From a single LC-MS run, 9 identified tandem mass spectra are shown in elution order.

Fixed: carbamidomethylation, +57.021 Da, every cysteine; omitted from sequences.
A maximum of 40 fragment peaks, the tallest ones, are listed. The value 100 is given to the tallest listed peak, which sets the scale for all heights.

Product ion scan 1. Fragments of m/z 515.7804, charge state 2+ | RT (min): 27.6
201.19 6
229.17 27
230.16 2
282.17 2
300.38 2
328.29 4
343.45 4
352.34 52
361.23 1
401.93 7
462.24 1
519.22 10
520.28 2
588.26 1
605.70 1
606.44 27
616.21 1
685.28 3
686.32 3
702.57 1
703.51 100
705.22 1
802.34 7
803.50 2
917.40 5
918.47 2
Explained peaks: 361.23 is y3, 462.24 is y4, 519.22 is y5, 606.44 is y6, 703.51 is y7, 352.34 is y7^2+, 802.34 is y8, 401.93 is y8^2+, 917.40 is y9, 229.17 is b2, 328.29 is b3, 685.28 is y7-H2O, 201.19 is a2, 520.28 is y5 iso1, 803.50 is y8 iso1, 918.47 is y9 iso1
Candidates, best first:
1. LDVPSGTSVR | 99%

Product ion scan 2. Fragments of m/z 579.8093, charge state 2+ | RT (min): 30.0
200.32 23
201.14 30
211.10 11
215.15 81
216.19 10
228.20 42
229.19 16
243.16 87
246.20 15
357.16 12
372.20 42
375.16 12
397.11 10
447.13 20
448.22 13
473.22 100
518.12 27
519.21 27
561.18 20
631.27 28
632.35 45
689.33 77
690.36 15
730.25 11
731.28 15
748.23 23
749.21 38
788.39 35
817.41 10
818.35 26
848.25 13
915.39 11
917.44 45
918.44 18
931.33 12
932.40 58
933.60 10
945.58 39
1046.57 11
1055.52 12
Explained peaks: 447.13 is y4, 518.12 is y5, 631.27 is y6, 730.25 is y7, 817.41 is y8, 931.33 is y9, 228.20 is b2, 211.10 is b2-NH3
Candidates, best first:
1. NLNSVLAGNEK | 99%

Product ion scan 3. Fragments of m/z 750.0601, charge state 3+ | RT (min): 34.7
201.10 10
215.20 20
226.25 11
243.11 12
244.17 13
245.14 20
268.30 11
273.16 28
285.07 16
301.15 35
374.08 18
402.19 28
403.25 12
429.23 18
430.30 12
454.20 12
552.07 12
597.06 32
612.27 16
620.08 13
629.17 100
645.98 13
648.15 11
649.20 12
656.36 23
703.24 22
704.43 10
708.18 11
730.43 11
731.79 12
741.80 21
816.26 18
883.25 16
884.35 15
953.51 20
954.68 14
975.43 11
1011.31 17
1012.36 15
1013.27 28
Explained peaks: 402.19 is y4, 703.24 is y7, 816.26 is y8, 953.51 is y9, 645.98 is y12^2+, 301.15 is b2, 620.08 is b5, 648.15 is b11^2+, 273.16 is a2, 704.43 is y7 iso1, 954.68 is y9 iso1
Candidates, best first:
1. HYGFDKPLTHVHISVDGAVR | 90%

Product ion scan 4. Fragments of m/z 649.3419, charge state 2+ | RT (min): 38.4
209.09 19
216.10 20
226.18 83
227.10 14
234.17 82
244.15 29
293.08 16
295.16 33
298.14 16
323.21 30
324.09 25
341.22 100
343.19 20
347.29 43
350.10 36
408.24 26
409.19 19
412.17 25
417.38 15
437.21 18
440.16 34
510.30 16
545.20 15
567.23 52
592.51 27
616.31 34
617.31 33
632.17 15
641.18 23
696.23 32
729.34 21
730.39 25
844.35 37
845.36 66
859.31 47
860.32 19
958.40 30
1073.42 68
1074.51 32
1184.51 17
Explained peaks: 545.20 is y4, 616.31 is y5, 729.34 is y6, 844.35 is y7, 341.22 is b4, 209.09 is b2-H2O, 323.21 is b4-H2O, 437.21 is b5-NH3, 641.18 is precursor-NH3^2+
Candidates, best first:
1. EPGGIDIAEQIR | 99%

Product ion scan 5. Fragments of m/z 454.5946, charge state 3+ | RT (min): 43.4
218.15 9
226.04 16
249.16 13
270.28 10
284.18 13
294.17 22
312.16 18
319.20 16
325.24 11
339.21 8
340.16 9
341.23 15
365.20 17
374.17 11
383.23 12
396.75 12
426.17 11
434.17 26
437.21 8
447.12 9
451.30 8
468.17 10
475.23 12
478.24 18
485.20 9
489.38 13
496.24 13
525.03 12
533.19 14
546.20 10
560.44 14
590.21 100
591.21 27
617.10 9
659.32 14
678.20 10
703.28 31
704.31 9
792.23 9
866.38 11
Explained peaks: 218.15 is y2, 319.20 is y3, 434.17 is y4, 533.19 is y5, 590.21 is y6, 703.28 is y7, 866.38 is y8, 383.23 is b4, 496.24 is b5, 659.32 is b6, 365.20 is b4-H2O, 478.24 is b5-H2O, 591.21 is y6 iso1, 704.31 is y7 iso1
Candidates, best first:
1. IAPTIYLGVDTAK | 99%

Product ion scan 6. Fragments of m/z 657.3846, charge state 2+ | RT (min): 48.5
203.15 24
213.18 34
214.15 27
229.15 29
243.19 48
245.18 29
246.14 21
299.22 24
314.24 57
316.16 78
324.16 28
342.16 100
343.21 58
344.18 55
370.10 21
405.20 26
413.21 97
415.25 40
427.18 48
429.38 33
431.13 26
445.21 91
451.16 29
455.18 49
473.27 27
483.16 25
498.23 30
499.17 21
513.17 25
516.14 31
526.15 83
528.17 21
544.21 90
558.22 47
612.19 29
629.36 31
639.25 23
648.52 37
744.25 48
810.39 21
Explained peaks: 299.22 is b3, 526.15 is b5, 229.15 is y2-NH3, 648.52 is precursor-H2O^2+
Candidates, best first:
1. QLGLNNAFLPVK | 90%

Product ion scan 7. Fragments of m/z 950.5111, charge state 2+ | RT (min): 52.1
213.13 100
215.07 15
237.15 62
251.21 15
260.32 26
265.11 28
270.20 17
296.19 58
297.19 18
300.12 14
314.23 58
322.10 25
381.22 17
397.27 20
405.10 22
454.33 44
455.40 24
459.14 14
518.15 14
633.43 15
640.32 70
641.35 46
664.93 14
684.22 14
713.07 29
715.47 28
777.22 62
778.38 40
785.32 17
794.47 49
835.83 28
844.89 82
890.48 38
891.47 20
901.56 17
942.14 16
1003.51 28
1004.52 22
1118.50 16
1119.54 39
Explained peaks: 260.32 is y2, 397.27 is y3, 454.33 is y4, 640.32 is y5, 777.22 is y6, 890.48 is y7, 1003.51 is y8, 1118.50 is y9, 633.43 is y10^2+, 844.89 is y14^2+, 213.13 is b2, 314.23 is b3, 296.19 is b3-H2O, 459.14 is b4-H2O, 778.38 is y6 iso1, 891.47 is y7 iso1, 1004.52 is y8 iso1
Candidates, best first:
1. VITYGTFDLLHWGHIK | 99%

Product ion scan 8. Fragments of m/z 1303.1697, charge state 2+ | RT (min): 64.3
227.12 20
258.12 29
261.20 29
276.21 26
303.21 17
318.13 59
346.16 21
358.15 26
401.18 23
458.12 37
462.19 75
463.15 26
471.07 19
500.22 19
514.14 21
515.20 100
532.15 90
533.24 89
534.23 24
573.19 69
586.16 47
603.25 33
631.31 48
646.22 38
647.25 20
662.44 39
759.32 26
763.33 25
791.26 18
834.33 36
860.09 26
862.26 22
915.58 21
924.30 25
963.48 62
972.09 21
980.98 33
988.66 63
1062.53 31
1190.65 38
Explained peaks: 276.21 is y2, 462.19 is y3, 646.22 is y5, 759.32 is y6, 458.12 is b4, 573.19 is b5, 791.26 is b7, 862.26 is b8, 963.48 is b9, 860.09 is b16^2+, 258.12 is y2-H2O, 763.33 is a7, 834.33 is a8, 463.15 is y3 iso1, 647.25 is y5 iso1
Candidates, best first:
1. ARDDDFAATSSLIQNLQLLAWEK | 99%

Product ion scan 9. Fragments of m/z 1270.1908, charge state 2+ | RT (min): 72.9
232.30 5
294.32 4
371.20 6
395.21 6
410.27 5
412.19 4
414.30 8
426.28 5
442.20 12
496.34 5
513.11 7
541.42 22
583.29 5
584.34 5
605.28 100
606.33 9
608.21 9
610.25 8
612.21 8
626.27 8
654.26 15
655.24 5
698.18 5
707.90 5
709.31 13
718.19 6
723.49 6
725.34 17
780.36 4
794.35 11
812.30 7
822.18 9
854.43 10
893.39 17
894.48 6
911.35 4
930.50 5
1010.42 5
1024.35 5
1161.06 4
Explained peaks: 232.30 is y2, 395.21 is y3, 605.28 is y5, 718.19 is y6, 930.50 is y8, 371.20 is b4, 442.20 is b5, 541.42 is b6, 654.26 is b7, 725.34 is b8, 812.30 is b9, 911.35 is b10, 794.35 is b9-H2O, 893.39 is b10-H2O, 414.30 is a5, 513.11 is a6, 626.27 is a7, 606.33 is y5 iso1, 655.24 is b7 iso1, 894.48 is b10-H2O iso1
Candidates, best first:
1. AGIEAVLASVIEPEDDVLIPIYGR | 99%

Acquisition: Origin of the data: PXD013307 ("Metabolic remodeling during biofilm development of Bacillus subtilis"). Source organism: Bacillus subtilis subsp. subtilis NCIB 3610 = ATCC 6051 = DSM 10. Conditions of this sample: strain: NCIB 3610; material: pellicle biofilm cells; time: 28 h. The proteins had been digested by trypsin. The spectra were recorded with HCD fragmentation. MS2 resolution: low (0.5 m/z tolerance).